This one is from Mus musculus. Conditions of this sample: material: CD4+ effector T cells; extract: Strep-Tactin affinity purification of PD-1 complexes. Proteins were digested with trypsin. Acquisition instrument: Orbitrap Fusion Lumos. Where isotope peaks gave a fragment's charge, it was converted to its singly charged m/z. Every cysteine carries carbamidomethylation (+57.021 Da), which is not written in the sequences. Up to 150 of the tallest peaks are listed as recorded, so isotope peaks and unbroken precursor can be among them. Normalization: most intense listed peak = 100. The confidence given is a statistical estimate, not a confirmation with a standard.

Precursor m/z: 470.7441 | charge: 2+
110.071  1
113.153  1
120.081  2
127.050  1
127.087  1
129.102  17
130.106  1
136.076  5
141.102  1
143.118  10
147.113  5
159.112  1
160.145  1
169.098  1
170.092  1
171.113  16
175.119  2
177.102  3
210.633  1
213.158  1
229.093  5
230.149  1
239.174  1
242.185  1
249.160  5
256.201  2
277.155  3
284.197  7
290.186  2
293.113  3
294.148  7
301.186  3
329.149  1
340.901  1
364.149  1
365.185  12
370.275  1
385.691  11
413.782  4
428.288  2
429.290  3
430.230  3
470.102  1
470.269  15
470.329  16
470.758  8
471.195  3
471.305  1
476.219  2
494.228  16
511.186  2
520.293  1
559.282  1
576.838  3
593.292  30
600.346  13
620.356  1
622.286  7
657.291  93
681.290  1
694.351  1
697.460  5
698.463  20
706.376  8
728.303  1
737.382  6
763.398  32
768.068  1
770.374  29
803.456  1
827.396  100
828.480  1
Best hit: LGIYEAM(+15.99)K (99%)
Mods: oxidation on M7
Calculated monoisotopic mass: 939.4736 Da
Error: +0.1 ppm
Matched intensity: 75%
Bonds covered: 7 of 7
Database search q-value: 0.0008
Species: Mus musculus
Interpreted peaks: 147.113 (y1), 294.148 (y2), 365.185 (y3), 494.228 (y4), 657.291 (y5), 329.149 (y5++), 770.374 (y6), 385.691 (y6++), 827.396 (y7), 171.113 (b2), 284.197 (b3), 129.102 (y1-H2O), 230.149 (y2-CH4SO), 301.186 (y3-CH4SO), 430.230 (y4-CH4SO), 476.219 (y4-H2O), 593.292 (y5-CH4SO), 706.376 (y6-CH4SO), 763.398 (y7-CH4SO), 143.118 (a2), 256.201 (a3), 249.160 (int(IY-CO)), 277.155 (int(IY)), 293.113 (int(YE)), 364.149 (int(YEA)), 511.186 (int(YEAM(+15.99))), 136.076 (immonium Y), 130.106 (y1-H2O 13C)